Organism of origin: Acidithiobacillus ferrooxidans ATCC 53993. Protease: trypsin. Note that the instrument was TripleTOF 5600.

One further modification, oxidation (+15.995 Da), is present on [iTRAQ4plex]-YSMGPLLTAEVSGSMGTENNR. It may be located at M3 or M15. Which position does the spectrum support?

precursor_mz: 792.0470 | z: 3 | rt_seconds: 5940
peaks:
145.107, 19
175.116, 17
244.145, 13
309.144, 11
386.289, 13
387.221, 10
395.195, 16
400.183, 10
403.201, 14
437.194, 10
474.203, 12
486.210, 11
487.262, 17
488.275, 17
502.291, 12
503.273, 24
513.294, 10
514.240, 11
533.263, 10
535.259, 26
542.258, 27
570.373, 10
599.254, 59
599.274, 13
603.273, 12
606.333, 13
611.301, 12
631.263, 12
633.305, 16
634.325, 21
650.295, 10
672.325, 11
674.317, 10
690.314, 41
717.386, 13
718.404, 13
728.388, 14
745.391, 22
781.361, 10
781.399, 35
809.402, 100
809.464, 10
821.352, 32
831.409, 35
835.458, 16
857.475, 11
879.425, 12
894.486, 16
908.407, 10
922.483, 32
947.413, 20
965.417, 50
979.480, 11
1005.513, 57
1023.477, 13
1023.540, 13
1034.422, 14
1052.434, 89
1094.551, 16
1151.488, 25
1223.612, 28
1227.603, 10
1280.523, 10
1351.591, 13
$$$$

b4 at 599.254, b6 at 809.402 and y10 at 1052.434 will fit M3 but will not fit M15. The modification is placed on M3, which gives [iTRAQ4plex]-YSM[Oxidation]GPLLTAEVSGSMGTENNR.

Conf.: 99%
Explained peaks: 809.402 (b6) | 1052.434 (y10) | 599.254 (b4) | 1005.513 (b8-H2O) | 965.417 (y9) | 690.314 (y6) | 831.409 (y16-NH3(2+)) | 781.399 (a6) | 922.483 (b7) | 821.352 (y7) | 1223.612 (b10) | 535.259 (b4-CH4SO) | 1151.488 (y11) | 947.413 (y9-H2O) | 175.116 (y1) | 894.486 (a7) | 633.305 (y5) | 1094.551 (b9) | 403.201 (y3) | 1034.422 (y10-H2O) | 1351.591 (y13) | 1023.540 (b8) | 879.425 (y17-H2O(2+)) | 474.203 (y9-H2O(2+)) | 514.240 (a3) | 908.407 (y8)